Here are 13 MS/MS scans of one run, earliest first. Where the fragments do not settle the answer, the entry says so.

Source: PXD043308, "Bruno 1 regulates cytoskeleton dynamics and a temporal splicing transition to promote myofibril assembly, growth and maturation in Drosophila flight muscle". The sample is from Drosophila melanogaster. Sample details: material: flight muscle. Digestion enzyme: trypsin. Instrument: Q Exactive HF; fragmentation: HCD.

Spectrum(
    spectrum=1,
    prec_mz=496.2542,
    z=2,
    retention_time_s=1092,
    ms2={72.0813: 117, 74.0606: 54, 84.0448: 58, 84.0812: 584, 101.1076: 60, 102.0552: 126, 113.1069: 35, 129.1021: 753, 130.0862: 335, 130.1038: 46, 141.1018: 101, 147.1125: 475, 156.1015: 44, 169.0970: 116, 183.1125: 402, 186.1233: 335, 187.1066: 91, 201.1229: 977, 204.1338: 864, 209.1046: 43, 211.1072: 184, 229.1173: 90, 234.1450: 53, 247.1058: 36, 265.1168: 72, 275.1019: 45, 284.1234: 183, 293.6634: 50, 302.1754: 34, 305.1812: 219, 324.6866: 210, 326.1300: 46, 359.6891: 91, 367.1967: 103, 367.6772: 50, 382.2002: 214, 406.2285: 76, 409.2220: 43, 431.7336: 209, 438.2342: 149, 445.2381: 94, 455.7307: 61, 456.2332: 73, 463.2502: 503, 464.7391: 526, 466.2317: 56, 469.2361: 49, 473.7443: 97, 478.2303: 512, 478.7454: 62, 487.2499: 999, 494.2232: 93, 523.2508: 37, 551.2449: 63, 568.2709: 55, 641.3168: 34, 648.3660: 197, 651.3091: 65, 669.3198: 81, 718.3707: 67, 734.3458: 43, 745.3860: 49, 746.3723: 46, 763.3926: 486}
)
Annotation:
147.1125  y1+
204.1338  y2+
305.1812  y3+
406.2285  y4+
463.2502  y5+
648.3660  y6+
324.6866  y6++
763.3926  y7+
382.2002  y7++
431.7336  y8++
229.1173  b2+
129.1021  y1-H2O+
130.0862  y1-NH3+
186.1233  y2-H2O+
187.1066  y2-NH3+
445.2381  y5-H2O+
745.3860  y7-H2O+
746.3723  y7-NH3+
211.1072  b2-H2O+
326.1300  b3-H2O+
568.2709  b5-H2O+
669.3198  b6-H2O+
102.0552  a1+
201.1229  a2+
487.2499  precursor-H2O++
72.0813  Imm-V
74.0606  Imm-T
84.0448  Imm-E-H2O
84.0812  Imm-K-NH3
101.1076  Imm-K
130.1038  y1-H2O+ isotope
Match: EVDK(+57.02)GTTGK
How sure: likely, 75%
Runners-up: -

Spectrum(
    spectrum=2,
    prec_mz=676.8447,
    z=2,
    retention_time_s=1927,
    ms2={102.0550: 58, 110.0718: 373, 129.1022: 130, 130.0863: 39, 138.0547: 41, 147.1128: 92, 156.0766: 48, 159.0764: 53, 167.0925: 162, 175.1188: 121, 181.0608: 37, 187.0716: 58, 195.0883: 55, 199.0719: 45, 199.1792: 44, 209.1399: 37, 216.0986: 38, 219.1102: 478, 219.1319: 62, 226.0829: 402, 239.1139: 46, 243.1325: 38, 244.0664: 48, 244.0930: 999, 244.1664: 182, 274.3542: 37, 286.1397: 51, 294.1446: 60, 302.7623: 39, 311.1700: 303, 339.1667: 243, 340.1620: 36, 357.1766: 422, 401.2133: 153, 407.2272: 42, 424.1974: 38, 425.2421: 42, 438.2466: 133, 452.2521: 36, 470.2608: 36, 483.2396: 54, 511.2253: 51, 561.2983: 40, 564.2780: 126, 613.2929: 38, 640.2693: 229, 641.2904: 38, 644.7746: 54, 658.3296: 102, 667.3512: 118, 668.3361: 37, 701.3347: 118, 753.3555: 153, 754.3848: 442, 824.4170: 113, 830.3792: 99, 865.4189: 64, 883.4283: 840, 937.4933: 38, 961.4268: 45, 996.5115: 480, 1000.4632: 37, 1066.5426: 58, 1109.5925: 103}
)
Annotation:
147.1128  y1+
244.1664  y2+
438.2466  y3+
667.3512  y5+
754.3848  y6+
883.4283  y7+
996.5115  y8+
1109.5925  y9+
244.0930  b2+
357.1766  b3+
470.2608  b4+
129.1022  y1-H2O+
130.0863  y1-NH3+
865.4189  y7-H2O+
226.0829  b2-H2O+
339.1667  b3-H2O+
452.2521  b4-H2O+
102.0550  a1+
216.0986  a2+
668.3361  precursor-NH3++
243.1325  int IE
424.1974  int TQH(+57.02)
511.2253  int STQH(+57.02)
110.0718  Imm-H
Match: ENIIESTQH(+57.02)PK
How sure: probable, 90%
Runners-up: -
Formula: C57H93N17O21; Error: +1.2 ppm; Protein: Titin (sls, Q9I7U4)

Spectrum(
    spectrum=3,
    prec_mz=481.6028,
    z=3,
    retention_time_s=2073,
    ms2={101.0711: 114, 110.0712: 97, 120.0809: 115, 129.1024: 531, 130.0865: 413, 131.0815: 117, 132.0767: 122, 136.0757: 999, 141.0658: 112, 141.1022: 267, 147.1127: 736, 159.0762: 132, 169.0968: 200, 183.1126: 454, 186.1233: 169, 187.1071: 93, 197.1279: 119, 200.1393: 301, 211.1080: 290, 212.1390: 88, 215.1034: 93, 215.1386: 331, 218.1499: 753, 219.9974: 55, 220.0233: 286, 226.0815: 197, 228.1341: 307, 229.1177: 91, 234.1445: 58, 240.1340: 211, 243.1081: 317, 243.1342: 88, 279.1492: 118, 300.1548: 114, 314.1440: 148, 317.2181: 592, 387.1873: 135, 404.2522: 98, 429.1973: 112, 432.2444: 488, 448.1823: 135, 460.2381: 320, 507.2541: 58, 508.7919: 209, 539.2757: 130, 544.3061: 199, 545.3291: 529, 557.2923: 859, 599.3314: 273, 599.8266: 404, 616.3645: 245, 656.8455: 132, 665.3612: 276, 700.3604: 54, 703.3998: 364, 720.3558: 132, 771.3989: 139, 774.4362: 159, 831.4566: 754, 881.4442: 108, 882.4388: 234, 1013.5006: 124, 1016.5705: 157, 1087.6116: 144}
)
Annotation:
147.1127  y1+
218.1499  y2+
317.2181  y3+
432.2444  y4+
545.3291  y5+
616.3645  y6+
703.3998  y7+
774.4362  y8+
831.4566  y9+
1016.5705  y10+
508.7919  y10++
1087.6116  y11+
544.3061  y11++
665.3612  y13++
228.1341  b2+
129.1024  y1-H2O+
130.0865  y1-NH3+
599.8266  y12-NH3++
656.8455  y13-NH3++
211.1080  b2-NH3+
881.4442  b9-NH3+
200.1393  a2+
131.0815  int AS-CO
141.0658  int AS-H2O
159.0762  int AS
187.1071  int DV-CO
215.1034  int DV
229.1177  int LD
243.1081  int NQ
300.1548  int ALD
314.1440  int NQA
387.1873  int SALD
101.0711  Imm-Q
Match: LNQAK(+57.02)GASALDVAK
How sure: probable, 90%
Runners-up: -
Formula: C61H107N19O21; Error: -1.6 ppm; Protein: Phosphate carrier protein, mitochondrial (Mpcp1, Q7JUS9)

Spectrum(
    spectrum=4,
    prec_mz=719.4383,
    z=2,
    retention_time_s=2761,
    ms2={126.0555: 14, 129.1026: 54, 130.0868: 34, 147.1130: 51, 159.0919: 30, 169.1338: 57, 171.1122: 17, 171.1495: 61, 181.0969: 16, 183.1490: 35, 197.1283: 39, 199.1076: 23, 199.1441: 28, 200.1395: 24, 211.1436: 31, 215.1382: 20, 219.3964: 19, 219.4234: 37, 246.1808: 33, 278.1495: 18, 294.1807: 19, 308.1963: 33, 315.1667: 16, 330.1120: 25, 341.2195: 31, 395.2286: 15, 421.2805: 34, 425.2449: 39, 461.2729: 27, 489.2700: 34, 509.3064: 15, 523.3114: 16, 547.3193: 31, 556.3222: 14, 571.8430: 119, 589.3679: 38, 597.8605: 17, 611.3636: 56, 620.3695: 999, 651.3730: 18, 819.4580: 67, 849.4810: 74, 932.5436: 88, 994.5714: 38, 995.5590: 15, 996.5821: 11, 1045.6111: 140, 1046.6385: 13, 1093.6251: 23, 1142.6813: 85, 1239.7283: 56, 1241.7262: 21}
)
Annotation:
147.1130  y1+
246.1808  y2+
589.3679  y5+
819.4580  y7+
932.5436  y8+
523.3114  y9++
1142.6813  y10+
571.8430  y10++
1239.7283  y11+
620.3695  y11++
199.1441  b2+
129.1026  y1-H2O+
130.0868  y1-NH3+
611.3636  y11-H2O++
171.1495  a2+
169.1338  int VP-CO
183.1490  int PI-CO
197.1283  int VP
211.1436  int PI
215.1382  int LT
294.1807  int VPP
308.1963  int PPI
421.2805  int PPIL
651.3730  int PPILTE
Match: VVPPILTETGK(+57.02)VK
How sure: likely, 70%
Runners-up: -

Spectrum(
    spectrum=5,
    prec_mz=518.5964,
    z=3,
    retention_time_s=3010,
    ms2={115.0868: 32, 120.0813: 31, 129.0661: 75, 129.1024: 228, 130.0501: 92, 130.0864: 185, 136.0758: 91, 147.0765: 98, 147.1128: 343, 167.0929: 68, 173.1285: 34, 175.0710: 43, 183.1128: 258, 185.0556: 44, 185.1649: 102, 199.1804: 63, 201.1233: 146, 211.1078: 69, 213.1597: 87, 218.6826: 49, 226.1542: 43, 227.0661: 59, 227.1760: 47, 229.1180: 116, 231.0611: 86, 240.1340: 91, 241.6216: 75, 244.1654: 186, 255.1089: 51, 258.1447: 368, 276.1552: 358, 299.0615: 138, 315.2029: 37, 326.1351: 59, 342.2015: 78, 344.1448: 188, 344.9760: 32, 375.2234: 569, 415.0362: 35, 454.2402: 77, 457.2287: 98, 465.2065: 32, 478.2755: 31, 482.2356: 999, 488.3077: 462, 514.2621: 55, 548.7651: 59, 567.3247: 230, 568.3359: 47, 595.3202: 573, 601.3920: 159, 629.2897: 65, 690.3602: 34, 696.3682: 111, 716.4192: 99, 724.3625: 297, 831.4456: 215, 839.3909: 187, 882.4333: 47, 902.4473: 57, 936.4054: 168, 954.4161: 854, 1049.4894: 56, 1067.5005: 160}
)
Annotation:
147.1128  y1+
244.1654  y2+
315.2029  y3+
902.4473  y7+
548.7651  y8++
690.3602  y11++
175.0710  b2+
457.2287  b8++
129.1024  y1-H2O+
130.0864  y1-NH3+
226.1542  y2-H2O+
147.0765  a2+
120.0813  Imm-F
136.0758  Imm-Y
Match: SSGIIH(+57.02)FNYYAPK
How sure: possible, 40%
Runners-up: -

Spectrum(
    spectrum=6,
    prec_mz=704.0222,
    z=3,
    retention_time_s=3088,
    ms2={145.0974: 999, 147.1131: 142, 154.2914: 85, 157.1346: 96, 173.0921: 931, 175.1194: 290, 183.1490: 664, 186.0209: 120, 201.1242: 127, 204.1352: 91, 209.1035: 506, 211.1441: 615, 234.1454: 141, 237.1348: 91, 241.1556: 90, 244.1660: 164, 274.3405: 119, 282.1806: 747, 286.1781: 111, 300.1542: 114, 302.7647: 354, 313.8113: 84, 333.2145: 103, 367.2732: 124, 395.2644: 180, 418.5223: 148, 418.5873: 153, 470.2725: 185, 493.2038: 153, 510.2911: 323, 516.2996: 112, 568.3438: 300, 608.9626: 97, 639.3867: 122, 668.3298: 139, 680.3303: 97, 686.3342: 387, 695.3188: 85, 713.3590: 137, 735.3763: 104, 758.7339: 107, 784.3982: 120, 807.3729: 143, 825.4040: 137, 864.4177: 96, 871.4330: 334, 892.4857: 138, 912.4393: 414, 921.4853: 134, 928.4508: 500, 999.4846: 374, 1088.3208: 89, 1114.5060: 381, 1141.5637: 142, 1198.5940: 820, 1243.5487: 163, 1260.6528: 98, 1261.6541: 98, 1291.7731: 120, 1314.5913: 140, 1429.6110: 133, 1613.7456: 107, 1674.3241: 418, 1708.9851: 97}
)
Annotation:
147.1131  y1+
234.1454  y2+
333.2145  y3+
470.2725  y4+
713.3590  y6+
784.3982  y7+
871.4330  y8+
928.4508  y9+
999.4846  y10+
1114.5060  y11+
1243.5487  y12+
1314.5913  y13+
1429.6110  y14+
1613.7456  y16+
807.3729  y16++
912.4393  y18++
173.0921  b2+
286.1781  b3+
145.0974  a2+
282.1806  int ALP
300.1542  int AID
395.2644  int ALPL
510.2911  int PLAID
Match: TALPLAIDAEDAGSANEHVSK picked at isotope +1
How sure: confident, 99%
Runners-up: -
Formula: C89H145N25O34

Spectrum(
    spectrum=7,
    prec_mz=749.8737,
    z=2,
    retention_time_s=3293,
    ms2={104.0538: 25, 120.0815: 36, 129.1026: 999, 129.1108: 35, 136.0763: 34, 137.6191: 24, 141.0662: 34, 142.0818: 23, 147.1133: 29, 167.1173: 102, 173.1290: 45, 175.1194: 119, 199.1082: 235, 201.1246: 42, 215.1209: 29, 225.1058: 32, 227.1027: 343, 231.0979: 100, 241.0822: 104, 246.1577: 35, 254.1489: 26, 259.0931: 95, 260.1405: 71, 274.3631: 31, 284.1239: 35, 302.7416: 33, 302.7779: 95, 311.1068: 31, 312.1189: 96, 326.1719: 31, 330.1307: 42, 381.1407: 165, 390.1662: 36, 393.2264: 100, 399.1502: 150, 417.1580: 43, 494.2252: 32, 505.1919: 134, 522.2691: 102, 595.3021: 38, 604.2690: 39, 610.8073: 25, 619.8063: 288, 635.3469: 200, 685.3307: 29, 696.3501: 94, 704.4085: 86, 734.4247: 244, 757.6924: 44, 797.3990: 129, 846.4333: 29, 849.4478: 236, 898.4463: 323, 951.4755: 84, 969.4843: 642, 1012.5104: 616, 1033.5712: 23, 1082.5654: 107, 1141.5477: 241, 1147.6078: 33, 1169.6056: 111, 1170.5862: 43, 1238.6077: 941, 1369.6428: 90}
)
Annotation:
175.1194  y1+
246.1577  y2+
393.2264  y3+
522.2691  y4+
635.3469  y5+
734.4247  y6+
849.4478  y7+
1012.5104  y8+
1141.5477  y9+
1238.6077  y10+
619.8063  y10++
1369.6428  y11+
685.3307  y11++
260.1405  b2+
610.8073  y10-H2O++
199.1082  int PE-CO
227.1027  int PE
390.1662  int PEY
505.1919  int PEYD
104.0538  Imm-M
120.0815  Imm-F
136.0763  Imm-Y
Match: KMPEYDVIEFAR picked at isotope +1
How sure: confident, 99%
Runners-up: -
Formula: C68H104N16O20S; Protein: Ryanodine receptor (RyR, Q24498)

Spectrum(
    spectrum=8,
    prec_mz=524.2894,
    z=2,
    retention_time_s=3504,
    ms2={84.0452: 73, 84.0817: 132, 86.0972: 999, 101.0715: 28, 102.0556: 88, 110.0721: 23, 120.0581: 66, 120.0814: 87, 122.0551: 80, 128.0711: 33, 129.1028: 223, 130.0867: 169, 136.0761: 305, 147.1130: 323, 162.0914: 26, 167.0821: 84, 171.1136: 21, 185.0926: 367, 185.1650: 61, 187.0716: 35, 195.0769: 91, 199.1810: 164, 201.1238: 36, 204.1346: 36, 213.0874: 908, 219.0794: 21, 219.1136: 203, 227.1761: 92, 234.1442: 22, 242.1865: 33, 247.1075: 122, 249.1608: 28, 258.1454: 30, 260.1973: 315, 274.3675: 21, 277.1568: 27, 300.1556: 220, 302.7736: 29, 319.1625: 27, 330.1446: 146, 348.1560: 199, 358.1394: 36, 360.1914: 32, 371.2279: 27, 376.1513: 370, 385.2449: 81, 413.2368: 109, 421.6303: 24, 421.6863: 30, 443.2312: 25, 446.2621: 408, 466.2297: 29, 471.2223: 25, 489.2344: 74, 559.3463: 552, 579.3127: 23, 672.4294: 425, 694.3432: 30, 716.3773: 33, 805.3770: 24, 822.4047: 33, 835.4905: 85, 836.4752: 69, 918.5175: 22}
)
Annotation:
147.1130  y1+
260.1973  y2+
446.2621  y4+
559.3463  y5+
672.4294  y6+
835.4905  y7+
213.0874  b2+
376.1513  b3+
489.2344  b4+
129.1028  y1-H2O+
130.0867  y1-NH3+
242.1865  y2-H2O+
371.2279  y3-H2O+
195.0769  b2-H2O+
358.1394  b3-H2O+
471.2223  b4-H2O+
128.0711  a1+
185.0926  a2+
348.1560  a3+
171.1136  int LG
187.0716  int GE
199.1810  int LL-CO
227.1761  int LL
249.1608  int YL-CO
277.1568  int YL
300.1556  int LGE
413.2368  int LLGE
84.0452  Imm-E-H2O
84.0817  Imm-K-NH3
86.0972  Imm-L/I
102.0556  Imm-E
136.0761  Imm-Y
Match: (+26.02)-EGYLLGEIK
How sure: probable, 85%
Runners-up: -
Error: -0.5 ppm

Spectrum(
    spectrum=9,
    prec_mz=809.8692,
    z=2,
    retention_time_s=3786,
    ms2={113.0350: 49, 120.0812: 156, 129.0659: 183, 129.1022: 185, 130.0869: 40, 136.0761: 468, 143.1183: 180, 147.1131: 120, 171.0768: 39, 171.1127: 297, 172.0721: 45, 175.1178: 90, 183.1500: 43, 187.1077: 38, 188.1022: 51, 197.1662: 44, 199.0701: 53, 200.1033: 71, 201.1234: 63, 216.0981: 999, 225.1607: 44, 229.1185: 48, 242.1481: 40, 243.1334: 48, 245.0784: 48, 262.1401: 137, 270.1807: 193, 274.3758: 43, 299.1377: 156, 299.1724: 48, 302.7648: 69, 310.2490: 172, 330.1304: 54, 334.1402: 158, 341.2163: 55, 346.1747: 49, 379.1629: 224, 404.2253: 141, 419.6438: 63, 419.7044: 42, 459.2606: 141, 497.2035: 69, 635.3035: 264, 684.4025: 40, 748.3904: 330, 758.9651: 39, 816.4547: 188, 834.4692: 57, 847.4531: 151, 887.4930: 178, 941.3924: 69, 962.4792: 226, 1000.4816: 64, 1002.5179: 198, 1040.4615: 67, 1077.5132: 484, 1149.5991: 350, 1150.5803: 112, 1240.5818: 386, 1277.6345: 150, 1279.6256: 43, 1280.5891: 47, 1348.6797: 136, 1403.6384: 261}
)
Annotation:
147.1131  y1+
262.1401  y2+
635.3035  y5+
748.3904  y6+
847.4531  y7+
962.4792  y8+
1077.5132  y9+
1240.5818  y10+
1403.6384  y11+
216.0981  b2+
379.1629  b3+
129.1022  y1-H2O+
130.0869  y1-NH3+
199.0701  b2-NH3+
188.1022  a2+
201.1234  int ID-CO
229.1185  int ID
330.1304  int DDV
136.0761  Imm-Y
Match: TNYYDDVID(-18.01)YIDK
How sure: probable, 85%
Runners-up: -
Formula: C74H103N15O26; Error: +2.5 ppm; Protein: Flightin (fln, P35554)

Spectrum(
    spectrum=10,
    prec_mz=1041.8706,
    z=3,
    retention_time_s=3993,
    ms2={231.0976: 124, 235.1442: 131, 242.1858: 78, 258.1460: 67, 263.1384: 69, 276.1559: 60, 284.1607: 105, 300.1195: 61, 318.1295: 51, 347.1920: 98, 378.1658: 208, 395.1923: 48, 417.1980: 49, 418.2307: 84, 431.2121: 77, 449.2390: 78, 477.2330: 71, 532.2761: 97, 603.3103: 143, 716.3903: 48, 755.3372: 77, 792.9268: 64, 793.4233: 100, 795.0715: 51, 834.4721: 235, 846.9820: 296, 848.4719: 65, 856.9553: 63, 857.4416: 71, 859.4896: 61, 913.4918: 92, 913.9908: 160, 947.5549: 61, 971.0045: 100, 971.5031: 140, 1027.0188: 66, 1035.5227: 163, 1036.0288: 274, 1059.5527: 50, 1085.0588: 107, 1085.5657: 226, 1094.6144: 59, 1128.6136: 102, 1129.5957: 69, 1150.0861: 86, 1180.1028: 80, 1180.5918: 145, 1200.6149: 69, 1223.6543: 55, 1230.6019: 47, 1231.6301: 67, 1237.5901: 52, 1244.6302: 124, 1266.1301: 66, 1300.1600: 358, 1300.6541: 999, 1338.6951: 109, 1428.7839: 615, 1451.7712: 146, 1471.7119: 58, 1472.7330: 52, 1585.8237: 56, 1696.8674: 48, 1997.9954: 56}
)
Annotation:
1300.6541  y11+
1180.1028  y20++
1230.6019  y21++
1266.1301  y22++
263.1384  b2+
378.1658  b3+
477.2330  b4+
1997.9954  b18-NH3+
235.1442  a2+
449.2390  a4+
Match: YVDVIATPLVLQNEQHPPTWTHAFTDK picked at isotope +3
How sure: likely, 75%
Runners-up: -

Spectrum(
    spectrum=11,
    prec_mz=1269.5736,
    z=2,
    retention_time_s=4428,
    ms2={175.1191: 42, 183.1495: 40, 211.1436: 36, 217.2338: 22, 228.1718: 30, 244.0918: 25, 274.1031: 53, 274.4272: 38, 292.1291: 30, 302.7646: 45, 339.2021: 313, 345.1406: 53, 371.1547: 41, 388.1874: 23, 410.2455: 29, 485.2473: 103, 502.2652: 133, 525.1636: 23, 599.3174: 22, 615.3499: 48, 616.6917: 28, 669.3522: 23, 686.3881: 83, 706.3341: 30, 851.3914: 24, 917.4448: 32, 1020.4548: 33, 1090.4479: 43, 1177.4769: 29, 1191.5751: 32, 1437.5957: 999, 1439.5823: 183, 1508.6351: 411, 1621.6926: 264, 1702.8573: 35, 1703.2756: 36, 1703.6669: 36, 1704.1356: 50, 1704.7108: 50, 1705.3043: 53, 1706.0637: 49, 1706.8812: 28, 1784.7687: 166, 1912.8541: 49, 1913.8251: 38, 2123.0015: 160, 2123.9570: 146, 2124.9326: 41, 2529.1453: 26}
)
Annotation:
175.1191  y1+
485.2473  y3+
1090.4479  y9+
1177.4769  y10+
1437.5957  y12+
1508.6351  y13+
1621.6926  y14+
1784.7687  y15+
1912.8541  y16+
2123.0015  y18+
274.1031  b3+
345.1406  b4+
917.4448  b9+
183.1495  int PL-CO
211.1436  int PL
292.1291  int QY
339.2021  int PLQ
502.2652  int PLQY
615.3499  int PLQYL
686.3881  int PLQYLA
Match: ASDAAPLQYLAPYSGC(+57.02)AMGEYFR
How sure: confident, 99%
Runners-up: -
Formula: C113H164N28O35S2; Error: -1.1 ppm; Protein: ATP synthase subunit alpha, mitochondrial (blw, P35381); Termini: one end was not made by the enzyme

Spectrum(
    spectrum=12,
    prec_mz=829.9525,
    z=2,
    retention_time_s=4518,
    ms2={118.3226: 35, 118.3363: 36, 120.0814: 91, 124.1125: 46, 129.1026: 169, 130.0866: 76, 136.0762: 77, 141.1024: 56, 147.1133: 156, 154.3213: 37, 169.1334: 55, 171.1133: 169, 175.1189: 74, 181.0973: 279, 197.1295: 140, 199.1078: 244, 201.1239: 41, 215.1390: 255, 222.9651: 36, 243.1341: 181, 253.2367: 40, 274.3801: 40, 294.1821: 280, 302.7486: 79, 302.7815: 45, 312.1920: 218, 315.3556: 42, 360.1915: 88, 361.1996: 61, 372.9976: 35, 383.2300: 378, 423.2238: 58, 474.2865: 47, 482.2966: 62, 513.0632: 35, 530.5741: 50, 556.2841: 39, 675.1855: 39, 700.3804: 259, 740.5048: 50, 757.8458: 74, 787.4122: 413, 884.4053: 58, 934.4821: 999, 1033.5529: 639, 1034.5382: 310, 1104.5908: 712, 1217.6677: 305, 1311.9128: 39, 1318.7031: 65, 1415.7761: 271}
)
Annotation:
175.1189  y1+
361.1996  y2+
474.2865  y3+
700.3804  y5+
787.4122  y6+
934.4821  y7+
1033.5529  y8+
1104.5908  y9+
1217.6677  y10+
1318.7031  y11+
1415.7761  y12+
243.1341  b2+
423.2238  b4-H2O+
215.1390  a2+
312.1920  a3+
171.1133  int AV
181.0973  int PT-H2O
199.1078  int PT
383.2300  int PTLA
482.2966  int PTLAV
120.0814  Imm-F
Match: IEPTLAVFSPEIWR picked at isotope +1
How sure: confident, 99%
Runners-up: -
Formula: C79H120N18O21; Protein: RE18748p (Mterf4, Q8SXK0)

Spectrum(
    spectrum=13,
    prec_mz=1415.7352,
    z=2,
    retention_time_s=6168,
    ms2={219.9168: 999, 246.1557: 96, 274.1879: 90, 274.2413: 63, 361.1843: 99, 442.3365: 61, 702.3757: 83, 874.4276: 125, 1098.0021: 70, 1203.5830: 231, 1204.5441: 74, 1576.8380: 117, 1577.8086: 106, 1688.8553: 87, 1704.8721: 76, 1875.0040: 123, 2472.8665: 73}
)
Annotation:
246.1557  y2+
361.1843  y3+
702.3757  y6+
874.4276  y8+
1203.5830  y11+
1576.8380  y14+
1704.8721  y15+
1875.0040  y17+
Match: VVGSAANEQVAVQFLLSEIGDIIDDAR picked at isotope +1
How sure: likely, 80%
Runners-up: VVGSAAN(+0.98)EQVAVQFLLSEIGDIIDDAR (unlikely, 10%)
Protein: FXNA-like protease (CG9416-PA, Q8MT48)